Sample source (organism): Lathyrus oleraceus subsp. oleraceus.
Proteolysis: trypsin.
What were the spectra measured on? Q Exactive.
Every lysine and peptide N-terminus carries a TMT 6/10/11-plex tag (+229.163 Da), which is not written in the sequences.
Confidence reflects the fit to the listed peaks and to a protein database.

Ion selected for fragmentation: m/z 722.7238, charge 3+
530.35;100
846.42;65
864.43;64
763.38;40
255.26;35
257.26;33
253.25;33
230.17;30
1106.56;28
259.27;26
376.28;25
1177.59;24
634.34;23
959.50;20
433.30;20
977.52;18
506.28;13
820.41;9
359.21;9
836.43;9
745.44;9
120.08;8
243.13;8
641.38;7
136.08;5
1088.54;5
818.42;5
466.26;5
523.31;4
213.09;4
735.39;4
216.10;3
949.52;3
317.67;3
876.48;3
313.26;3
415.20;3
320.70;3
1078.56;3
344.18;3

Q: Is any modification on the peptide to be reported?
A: Nope.

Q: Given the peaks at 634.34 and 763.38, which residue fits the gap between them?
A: The residue mass of glutamate (E) is 129.04, which matches the gap of 129.04.

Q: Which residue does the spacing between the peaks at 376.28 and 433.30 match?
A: Difference 57.02, in line with glycine (G) (residue mass 57.02).

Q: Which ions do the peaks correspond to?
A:
y1: 376.28
y2: 433.30
y3: 530.35
y5: 745.44
y6: 876.48
b1: 359.21
b2: 506.28
b3: 634.34
b4: 763.38
b5: 864.43
b6: 977.52
b7: 1106.56
b8: 1177.59
y4-NH3: 641.38
b5-H2O: 846.42
b6-H2O: 959.50
b7-H2O: 1088.54
a4: 735.39
a5: 836.43
a6: 949.52
a7: 1078.56
internal-SQ: 216.10
internal-LE: 243.13
internal-ETL: 344.18
imm(F): 120.08
cleaved tag: 230.17

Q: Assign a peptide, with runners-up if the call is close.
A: EFQETLEALMSQPGK, firm, 99%

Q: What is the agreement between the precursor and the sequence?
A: Theory gives m/z 722.7221; the error is then +2.4 ppm.

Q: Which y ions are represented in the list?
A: y1, y2, y3, y5 and y6.

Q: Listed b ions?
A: b1, b2, b3, b4, b5, b6, b7 and b8.